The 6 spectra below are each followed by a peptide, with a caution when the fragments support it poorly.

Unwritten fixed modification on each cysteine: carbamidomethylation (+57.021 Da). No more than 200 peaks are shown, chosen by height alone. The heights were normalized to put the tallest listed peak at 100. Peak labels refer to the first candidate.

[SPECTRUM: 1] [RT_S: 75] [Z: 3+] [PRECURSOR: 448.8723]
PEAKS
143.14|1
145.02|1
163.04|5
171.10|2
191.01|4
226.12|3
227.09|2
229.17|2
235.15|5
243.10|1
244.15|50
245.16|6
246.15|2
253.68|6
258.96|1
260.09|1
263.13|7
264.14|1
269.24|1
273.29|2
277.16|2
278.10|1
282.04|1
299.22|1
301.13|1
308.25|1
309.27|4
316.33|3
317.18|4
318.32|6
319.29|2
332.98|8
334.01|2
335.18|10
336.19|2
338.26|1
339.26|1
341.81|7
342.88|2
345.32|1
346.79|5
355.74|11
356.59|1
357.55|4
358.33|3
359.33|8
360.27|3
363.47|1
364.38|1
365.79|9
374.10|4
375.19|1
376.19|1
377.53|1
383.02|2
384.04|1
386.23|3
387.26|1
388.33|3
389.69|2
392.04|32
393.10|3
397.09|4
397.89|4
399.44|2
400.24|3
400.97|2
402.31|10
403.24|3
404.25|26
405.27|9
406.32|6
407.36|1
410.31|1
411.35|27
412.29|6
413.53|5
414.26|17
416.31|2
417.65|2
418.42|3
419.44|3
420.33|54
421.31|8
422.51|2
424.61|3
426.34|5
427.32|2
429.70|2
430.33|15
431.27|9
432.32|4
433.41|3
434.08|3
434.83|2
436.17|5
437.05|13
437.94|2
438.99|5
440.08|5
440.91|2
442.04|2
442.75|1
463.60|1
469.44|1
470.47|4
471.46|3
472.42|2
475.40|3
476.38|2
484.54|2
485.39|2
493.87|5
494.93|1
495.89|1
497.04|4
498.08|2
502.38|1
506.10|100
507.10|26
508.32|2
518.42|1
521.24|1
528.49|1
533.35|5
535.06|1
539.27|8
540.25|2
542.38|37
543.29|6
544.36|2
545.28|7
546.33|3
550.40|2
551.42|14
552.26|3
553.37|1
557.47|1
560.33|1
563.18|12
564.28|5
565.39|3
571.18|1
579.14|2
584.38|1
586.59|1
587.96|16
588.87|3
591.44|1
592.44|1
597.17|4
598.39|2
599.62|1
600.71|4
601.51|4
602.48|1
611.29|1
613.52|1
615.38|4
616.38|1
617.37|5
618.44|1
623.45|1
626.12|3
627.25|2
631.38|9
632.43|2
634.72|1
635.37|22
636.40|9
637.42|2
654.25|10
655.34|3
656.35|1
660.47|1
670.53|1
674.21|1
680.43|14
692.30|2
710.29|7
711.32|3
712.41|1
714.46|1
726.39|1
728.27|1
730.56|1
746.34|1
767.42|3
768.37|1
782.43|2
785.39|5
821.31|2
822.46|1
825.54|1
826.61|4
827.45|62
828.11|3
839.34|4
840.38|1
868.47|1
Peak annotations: 244.15 y2, 359.33 y3, 635.37 y5, 782.43 y6, 392.04 y6²⁺, 335.18 b3, 563.18 b5, 710.29 b6, 355.74 b6²⁺, 839.34 b7, 420.33 b7²⁺, 551.42 b9²⁺, 430.33 b4-H2O, 411.35 b7-H2O²⁺, 542.38 b9-H2O²⁺, 506.10 y4 or y8²⁺, 564.28 b5+i, 636.40 y5+i, 711.32 b6+i, 840.38 b7+i
Leading candidate: GSW(kyn)LDFEFDPK
Match probability: 90%
Calculated mass: 1343.6034 Da
Backbone bonds with an ion: 6 of 10
Residues whose order the peaks leave open: G1-W3, L4-D5, P10-K11

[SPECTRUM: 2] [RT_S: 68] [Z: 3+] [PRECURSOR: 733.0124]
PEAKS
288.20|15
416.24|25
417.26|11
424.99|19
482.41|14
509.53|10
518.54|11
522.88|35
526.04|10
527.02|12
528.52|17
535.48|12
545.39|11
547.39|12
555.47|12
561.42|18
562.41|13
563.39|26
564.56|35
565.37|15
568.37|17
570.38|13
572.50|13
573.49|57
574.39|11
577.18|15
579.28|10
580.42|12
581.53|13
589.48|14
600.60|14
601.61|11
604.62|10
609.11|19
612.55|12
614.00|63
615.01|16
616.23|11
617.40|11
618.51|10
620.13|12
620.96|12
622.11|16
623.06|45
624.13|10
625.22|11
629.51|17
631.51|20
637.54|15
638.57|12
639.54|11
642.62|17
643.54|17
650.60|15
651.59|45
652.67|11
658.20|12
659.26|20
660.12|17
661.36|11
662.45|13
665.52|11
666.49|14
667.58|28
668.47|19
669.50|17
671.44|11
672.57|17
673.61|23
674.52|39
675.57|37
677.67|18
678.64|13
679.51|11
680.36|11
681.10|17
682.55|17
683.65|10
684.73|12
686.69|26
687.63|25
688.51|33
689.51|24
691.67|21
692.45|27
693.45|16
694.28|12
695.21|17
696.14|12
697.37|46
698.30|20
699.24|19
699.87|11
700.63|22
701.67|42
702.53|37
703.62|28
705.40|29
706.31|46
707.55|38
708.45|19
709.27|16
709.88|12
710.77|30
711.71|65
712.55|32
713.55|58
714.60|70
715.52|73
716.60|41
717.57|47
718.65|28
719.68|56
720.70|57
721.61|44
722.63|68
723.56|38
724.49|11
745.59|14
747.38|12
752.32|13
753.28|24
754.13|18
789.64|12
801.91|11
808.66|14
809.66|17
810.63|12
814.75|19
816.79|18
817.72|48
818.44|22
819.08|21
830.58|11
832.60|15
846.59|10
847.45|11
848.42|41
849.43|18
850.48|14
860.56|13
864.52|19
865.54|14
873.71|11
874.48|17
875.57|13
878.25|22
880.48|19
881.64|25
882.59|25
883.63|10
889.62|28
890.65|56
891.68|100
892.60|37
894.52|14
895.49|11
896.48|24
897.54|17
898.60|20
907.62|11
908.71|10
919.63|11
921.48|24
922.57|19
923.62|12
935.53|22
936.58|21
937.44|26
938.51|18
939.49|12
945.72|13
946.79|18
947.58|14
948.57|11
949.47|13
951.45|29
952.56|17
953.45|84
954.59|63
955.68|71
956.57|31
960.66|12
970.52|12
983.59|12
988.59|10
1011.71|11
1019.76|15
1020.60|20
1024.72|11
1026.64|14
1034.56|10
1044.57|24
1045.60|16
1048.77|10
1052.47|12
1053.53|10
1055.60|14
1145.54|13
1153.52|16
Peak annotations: 864.52 y6, 921.48 y7, 817.72 y13²⁺, 891.68 y14²⁺, 955.68 y15²⁺, 288.20 b3, 416.24 b4, 848.42 b7, 849.43 b7+i
Leading candidate: TGEQFERQ(deam)VTVGYM(ox)YMLK
Match probability: 50%
Other candidates: TGEQFERQ(deam)VTVGYMYM(ox)LK (prob. 45%)
Same sequence; the site is what is uncertain.

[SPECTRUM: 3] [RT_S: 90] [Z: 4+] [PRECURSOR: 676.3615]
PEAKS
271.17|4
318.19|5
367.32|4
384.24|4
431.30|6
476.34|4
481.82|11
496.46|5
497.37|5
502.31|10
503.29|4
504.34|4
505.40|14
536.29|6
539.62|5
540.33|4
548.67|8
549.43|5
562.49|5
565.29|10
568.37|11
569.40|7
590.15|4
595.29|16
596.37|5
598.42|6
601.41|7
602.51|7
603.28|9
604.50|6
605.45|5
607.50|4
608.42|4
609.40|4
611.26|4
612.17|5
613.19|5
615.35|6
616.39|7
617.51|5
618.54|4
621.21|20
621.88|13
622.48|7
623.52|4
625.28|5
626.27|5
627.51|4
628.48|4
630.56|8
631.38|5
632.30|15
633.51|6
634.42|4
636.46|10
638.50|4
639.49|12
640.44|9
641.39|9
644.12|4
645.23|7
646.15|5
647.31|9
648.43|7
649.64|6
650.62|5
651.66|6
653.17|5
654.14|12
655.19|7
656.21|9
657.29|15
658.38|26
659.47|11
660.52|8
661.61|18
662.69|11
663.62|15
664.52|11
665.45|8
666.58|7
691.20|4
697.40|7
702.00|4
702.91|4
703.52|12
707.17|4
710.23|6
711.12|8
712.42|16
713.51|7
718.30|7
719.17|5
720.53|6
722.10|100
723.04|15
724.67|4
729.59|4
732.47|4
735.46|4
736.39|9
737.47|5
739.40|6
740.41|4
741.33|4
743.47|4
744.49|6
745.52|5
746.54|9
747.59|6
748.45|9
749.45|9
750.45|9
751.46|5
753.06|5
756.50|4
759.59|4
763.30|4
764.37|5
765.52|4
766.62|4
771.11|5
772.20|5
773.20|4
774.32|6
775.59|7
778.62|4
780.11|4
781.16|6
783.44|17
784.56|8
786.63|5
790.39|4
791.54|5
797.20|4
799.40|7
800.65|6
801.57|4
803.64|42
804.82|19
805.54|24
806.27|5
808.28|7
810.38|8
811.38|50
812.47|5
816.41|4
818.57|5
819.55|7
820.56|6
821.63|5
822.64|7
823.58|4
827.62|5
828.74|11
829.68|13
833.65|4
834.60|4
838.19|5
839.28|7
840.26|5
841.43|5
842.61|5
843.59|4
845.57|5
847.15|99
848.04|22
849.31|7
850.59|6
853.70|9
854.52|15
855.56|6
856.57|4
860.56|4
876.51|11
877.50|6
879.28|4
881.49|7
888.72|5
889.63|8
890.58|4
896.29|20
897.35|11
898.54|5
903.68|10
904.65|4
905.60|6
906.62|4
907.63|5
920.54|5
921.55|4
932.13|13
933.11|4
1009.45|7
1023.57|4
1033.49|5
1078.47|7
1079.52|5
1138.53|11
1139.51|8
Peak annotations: 722.10 y13²⁺, 481.82 y13³⁺, 803.64 y14²⁺, 847.15 y15²⁺, 903.68 y16²⁺, 932.13 y17²⁺, 736.39 y20³⁺, 811.38 y22³⁺, 271.17 b3, 595.29 b6, 896.29 b9, 1009.45 b10, 596.37 b6+i, 897.35 b9+i
Leading candidate: AAQPQVDEGLSYPLLQQLLAQHPGK via the M+1 peak
Match probability: 99%
Calculated mass: 2700.4235 Da
Backbone bonds with an ion: 8 of 24
Residues whose order the peaks leave open: A1-Q3, P4-Q5, D7-E8, P13-K25

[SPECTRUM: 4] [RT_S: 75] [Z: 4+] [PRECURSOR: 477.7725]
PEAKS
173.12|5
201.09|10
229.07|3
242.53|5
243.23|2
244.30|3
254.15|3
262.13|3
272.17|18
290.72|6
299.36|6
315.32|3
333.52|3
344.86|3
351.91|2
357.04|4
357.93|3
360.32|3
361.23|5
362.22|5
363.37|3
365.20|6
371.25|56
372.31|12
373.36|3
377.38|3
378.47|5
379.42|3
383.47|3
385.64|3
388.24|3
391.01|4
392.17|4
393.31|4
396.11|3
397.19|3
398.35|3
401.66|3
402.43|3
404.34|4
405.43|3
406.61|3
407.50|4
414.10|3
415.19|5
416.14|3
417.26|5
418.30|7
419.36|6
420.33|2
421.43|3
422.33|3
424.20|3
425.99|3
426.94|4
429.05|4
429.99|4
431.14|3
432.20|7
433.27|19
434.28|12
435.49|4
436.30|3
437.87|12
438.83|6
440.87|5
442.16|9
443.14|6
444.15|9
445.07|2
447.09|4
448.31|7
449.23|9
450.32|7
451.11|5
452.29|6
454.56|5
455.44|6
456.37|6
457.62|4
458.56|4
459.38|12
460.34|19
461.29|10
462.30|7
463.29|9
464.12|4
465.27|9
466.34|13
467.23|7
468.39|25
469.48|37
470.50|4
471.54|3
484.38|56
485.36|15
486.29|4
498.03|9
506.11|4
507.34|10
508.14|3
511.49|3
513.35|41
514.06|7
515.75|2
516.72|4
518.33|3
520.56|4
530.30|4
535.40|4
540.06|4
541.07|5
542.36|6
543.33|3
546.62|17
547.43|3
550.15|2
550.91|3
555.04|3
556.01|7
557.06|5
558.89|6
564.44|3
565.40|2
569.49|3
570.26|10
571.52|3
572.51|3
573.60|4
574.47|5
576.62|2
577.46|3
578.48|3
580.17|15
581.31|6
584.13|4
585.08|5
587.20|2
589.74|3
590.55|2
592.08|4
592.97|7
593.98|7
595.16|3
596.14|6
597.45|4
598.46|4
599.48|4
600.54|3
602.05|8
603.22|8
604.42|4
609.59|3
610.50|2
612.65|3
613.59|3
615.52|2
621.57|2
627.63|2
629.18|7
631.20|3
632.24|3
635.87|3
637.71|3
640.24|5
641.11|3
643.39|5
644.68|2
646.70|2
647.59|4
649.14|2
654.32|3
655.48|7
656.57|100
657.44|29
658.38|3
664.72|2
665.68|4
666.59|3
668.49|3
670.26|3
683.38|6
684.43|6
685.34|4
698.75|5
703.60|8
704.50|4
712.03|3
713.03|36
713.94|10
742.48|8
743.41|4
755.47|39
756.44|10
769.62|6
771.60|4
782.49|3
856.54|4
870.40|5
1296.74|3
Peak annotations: no ion series assigned
Leading candidate: no confident match

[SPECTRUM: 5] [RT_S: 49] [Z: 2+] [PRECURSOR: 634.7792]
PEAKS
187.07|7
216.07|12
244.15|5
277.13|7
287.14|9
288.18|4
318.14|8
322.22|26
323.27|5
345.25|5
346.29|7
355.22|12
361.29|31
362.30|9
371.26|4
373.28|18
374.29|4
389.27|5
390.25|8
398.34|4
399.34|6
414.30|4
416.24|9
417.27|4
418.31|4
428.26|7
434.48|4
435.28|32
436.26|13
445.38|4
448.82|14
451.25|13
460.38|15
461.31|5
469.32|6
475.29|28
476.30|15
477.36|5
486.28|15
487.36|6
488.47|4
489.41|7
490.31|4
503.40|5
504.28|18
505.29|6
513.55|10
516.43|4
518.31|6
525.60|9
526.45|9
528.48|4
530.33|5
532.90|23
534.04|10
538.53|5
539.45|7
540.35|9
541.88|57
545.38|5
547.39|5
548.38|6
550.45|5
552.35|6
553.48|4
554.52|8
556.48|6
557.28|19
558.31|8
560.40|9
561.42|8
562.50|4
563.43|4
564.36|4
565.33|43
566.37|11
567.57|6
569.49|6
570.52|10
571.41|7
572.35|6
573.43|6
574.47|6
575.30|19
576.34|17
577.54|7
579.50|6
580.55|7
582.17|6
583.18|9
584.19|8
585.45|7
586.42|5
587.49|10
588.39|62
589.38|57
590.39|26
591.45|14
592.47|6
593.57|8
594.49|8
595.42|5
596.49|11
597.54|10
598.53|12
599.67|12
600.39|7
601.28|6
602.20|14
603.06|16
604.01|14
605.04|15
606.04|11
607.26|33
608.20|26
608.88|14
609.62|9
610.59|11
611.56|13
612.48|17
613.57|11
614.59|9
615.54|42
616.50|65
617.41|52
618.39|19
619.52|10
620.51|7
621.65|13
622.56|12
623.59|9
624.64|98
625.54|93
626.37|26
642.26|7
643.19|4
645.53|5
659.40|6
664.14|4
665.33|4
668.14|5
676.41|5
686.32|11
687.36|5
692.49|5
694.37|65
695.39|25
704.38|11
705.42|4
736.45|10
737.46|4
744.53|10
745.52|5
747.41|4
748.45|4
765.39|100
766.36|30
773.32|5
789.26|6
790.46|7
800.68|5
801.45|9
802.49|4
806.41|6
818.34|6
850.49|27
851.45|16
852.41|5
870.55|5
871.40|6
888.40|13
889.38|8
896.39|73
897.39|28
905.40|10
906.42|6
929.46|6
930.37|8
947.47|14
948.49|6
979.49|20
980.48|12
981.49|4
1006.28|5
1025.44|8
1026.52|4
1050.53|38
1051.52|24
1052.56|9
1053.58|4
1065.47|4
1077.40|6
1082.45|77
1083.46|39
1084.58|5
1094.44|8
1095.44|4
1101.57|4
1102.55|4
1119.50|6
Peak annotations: 322.22 y2, 451.25 y3, 565.33 y4, 694.37 y5, 765.39 y6, 896.39 y7, 448.82 y7²⁺, 1025.44 y8, 1082.45 y9, 541.88 y9²⁺, 187.07 b2, 244.15 b3, 373.28 b4, 504.28 b5, 575.30 b6, 704.38 b7, 818.34 b8, 947.47 b9, 1094.44 b10, 747.41 y6-H2O, 1065.47 y9-NH3, 355.22 b4-H2O, 486.28 b5-H2O, 557.28 b6-H2O, 686.32 b7-H2O, 930.37 b9-NH3, 1077.40 b10-NH3, 216.07 a3, 345.25 a4, 374.29 b4+i, 487.36 b5-H2O+i, 505.29 b5+i, 558.31 b6-H2O+i, 566.37 y4+i, 687.36 b7-H2O+i, 695.39 y5+i, 705.42 b7+i, 766.36 y6+i, 897.39 y7+i, 948.49 b9+i, 1026.52 y8+i, 1083.46 y9+i, 1095.44 b10+i
Leading candidate: SVGEMAENQ(deam)FR
Match probability: 90%
Other candidates: SVGEMAEN(deam)QFR (prob. 5%)
Same sequence; the site is what is uncertain.
Calculated mass: 1267.5503 Da
Backbone bonds with an ion: 9 of 10
Residues whose order the peaks leave open: S1-V2

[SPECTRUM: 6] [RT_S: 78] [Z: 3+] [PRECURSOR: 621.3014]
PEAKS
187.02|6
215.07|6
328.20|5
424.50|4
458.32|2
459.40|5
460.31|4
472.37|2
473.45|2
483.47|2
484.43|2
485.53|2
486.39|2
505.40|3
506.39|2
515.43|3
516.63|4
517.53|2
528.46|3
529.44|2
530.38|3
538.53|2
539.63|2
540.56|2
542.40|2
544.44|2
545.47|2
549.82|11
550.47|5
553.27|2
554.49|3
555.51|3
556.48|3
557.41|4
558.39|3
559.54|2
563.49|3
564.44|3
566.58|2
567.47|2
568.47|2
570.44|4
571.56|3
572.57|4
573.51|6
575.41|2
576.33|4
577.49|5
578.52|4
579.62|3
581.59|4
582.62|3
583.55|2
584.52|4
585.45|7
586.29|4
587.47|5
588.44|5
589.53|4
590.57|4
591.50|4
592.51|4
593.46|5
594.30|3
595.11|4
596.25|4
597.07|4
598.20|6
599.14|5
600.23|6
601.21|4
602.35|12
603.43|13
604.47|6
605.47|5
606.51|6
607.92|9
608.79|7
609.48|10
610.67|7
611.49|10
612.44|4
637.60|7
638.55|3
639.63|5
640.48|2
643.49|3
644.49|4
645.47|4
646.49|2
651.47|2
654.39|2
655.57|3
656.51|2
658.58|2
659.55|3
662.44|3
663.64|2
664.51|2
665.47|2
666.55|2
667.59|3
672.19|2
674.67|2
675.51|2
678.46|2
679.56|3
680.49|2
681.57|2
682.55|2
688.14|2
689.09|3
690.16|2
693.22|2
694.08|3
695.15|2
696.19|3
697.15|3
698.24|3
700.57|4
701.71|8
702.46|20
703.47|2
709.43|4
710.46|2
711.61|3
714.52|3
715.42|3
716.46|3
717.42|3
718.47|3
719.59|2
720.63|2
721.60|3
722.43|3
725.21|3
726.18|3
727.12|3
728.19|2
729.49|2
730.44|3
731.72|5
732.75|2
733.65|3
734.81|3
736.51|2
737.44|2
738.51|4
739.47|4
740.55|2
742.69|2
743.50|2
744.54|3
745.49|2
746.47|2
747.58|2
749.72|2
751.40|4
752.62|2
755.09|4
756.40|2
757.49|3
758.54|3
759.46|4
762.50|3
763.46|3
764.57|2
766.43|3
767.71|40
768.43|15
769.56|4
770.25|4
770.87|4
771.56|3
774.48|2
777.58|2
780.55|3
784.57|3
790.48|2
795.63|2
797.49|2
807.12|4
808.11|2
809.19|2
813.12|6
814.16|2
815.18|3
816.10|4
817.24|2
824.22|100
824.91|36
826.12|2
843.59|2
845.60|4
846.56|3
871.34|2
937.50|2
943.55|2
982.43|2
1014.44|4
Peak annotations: 702.46 y12²⁺, 767.71 y13²⁺, 824.22 y14²⁺, 328.20 b3
Leading candidate: DVLMEEIIAN(deam)YHANTK
Match probability: 65%
Other candidates: DVLMEEIIANYHAN(deam)TK (prob. 30%)
Same sequence; the site is what is uncertain.

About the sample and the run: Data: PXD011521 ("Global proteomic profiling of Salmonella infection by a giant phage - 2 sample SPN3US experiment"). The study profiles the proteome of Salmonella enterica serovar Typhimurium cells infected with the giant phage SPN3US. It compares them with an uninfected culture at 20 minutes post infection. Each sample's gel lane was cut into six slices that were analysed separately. Peptides were produced with trypsin as the protease. Mass spectrometer used: LTQ Orbitrap Velos. MS2 resolution: low (0.5 m/z tolerance).